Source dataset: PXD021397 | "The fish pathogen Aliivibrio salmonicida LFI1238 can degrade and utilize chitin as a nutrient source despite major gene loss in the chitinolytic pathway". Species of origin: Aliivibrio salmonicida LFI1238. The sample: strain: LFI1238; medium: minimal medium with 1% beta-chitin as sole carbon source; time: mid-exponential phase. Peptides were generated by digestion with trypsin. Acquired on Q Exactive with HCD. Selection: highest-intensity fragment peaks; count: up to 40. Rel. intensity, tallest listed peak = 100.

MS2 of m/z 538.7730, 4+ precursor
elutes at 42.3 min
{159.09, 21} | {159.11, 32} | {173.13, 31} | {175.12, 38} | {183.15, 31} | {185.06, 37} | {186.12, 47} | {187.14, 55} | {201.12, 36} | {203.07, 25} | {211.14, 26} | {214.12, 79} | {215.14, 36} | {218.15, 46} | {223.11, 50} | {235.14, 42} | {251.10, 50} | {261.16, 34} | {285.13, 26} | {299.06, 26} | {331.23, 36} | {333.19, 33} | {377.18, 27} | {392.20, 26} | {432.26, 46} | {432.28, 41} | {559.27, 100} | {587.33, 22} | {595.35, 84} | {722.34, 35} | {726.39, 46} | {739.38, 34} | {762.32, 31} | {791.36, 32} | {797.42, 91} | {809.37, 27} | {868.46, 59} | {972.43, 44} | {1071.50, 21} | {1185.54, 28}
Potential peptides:
1. KVDTDYSYVNVAAMYTLAK (99%)
Formula: C97H150N22O31S
Calculated mass: 2151.0558 Da
Cleavages seen: 13 of 18
Protein match: Outer membrane protein (VSAL_I1132, B6EJ86)
Protein positions: 283-301
Measured neutral mass: 2151.063 Da
Identified fragments: internal VN-CO = 186.12; internal TL-CO = 187.14; y2-NH3 = 201.12; b2-NH3 = 211.14; internal VN = 214.12; internal TL = 215.14; y2 = 218.15; internal YS-CO = 223.11; internal YS = 251.10; y3 = 331.23; internal YVN = 377.18; y4 = 432.28; b5 = 559.27; y5 = 595.35; b6 = 722.34; y6 = 726.39; b7-H2O = 791.36; y7 = 797.42; b7 = 809.37; y8 = 868.46; b8 = 972.43; b9 = 1071.50; b10 = 1185.54